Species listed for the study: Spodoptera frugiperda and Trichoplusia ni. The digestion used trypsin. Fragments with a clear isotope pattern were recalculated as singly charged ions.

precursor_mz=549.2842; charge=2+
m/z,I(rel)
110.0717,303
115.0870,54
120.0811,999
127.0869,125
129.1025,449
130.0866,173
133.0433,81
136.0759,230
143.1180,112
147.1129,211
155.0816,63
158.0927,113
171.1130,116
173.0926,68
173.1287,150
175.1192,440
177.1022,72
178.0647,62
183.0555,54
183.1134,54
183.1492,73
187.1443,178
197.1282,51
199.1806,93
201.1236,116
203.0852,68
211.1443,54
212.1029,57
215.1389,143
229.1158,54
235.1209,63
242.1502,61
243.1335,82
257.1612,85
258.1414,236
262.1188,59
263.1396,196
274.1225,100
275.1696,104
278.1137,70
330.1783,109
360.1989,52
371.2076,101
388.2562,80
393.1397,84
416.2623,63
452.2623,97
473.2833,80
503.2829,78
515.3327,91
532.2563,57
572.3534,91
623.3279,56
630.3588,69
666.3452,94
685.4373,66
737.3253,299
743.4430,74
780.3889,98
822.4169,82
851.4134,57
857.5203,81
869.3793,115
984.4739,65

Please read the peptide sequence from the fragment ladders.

A precursor at m/z 549.2842 with charge 2+ means a neutral mass of 1096.554 Da.

Stepping through the y ions from the C-terminus, beginning from water plus a proton (19.018):
y1 147.1129: +128.0951 = K
y2 275.1696: +128.0567 = Q
y3 388.2562: +113.0866 = L/I
y4 503.2829: +115.0267 = D
y5 666.3452: +163.0623 = Y
y6 780.3889: +114.0437 = N
y8 984.4739: +204.0850 = possibly F + G
Intact peptide (MH+) less the final y ion: 113.09 = L/I

So far the sequence reads L[204.0850]NYDLQK, with masses in place of the unread parts. Each L may be isoleucine.

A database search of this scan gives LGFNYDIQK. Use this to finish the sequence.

204.0850: GF, 204.090 by calculation
Whole peptide: calculated 1096.555 Da, measured 1096.554.

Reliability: 99%
Peak assignments: immonium F = 120.0811; y1-18 = 129.1025; y1-17 = 130.0866; immonium Y = 136.0759; a2 = 143.1180; y1 = 147.1129; b2 = 171.1130; y2-18 = 257.1612; y2 = 275.1696; y3 = 388.2562; int(NYD) = 393.1397; y4 = 503.2829; y5 = 666.3452; y6 = 780.3889; y8 = 984.4739